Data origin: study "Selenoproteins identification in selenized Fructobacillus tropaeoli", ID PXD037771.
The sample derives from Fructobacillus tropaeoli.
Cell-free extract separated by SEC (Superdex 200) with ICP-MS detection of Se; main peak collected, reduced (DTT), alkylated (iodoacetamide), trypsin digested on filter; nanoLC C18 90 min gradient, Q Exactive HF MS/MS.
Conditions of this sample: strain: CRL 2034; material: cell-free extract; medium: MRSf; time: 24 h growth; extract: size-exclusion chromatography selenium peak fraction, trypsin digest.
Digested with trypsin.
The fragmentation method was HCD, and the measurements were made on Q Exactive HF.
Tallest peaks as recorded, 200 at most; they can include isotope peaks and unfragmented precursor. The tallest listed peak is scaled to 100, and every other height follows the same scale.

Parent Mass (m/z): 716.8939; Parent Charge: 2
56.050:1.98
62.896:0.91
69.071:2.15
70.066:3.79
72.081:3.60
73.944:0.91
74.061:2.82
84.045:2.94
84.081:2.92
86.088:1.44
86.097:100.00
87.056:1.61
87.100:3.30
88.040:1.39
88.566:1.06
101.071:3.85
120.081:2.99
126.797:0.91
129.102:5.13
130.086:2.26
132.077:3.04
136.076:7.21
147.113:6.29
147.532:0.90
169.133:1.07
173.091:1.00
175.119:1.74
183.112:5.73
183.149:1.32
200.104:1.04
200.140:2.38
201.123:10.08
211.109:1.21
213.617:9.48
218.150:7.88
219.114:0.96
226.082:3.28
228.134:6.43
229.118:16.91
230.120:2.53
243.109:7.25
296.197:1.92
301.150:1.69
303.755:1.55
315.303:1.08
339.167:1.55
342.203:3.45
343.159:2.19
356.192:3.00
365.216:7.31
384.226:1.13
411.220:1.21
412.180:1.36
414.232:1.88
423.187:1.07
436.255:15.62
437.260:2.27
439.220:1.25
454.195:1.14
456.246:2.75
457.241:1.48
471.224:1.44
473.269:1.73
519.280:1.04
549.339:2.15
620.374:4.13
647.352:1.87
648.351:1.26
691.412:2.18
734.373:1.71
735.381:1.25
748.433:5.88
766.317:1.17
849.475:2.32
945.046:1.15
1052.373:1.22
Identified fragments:
147.11  y1
218.15  y2
365.22  y3
436.26  y4
549.34  y5
620.37  y6
691.41  y7
748.43  y8
849.48  y9
229.12  b2
342.20  b3
456.25  b4
129.10  y1-H2O
130.09  y1-NH3
200.14  y2-H2O
211.11  b2-H2O
439.22  b4-NH3
201.12  a2
200.10  internal-GAA
219.11  internal-AF
228.13  internal-IN
243.11  internal-NQ
301.15  internal-TGAA
343.16  internal-DIN
356.19  internal-INQ
457.24  internal-INQT
74.06  imm T
84.05  imm Q-NH3
84.08  imm K-NH3
86.10  imm L/I
87.06  imm N
88.04  imm D
101.07  imm Q
120.08  imm F
87.10  imm L/I iso1
230.12  b2 iso1
437.26  y4 iso1
Rank 1: LDINQTGAAIAFAK
Match confidence: 99%
Molecular formula: C64H105N17O20; Precursor mass error: +0.7 ppm; Backbone bonds with an ion: 12 of 13; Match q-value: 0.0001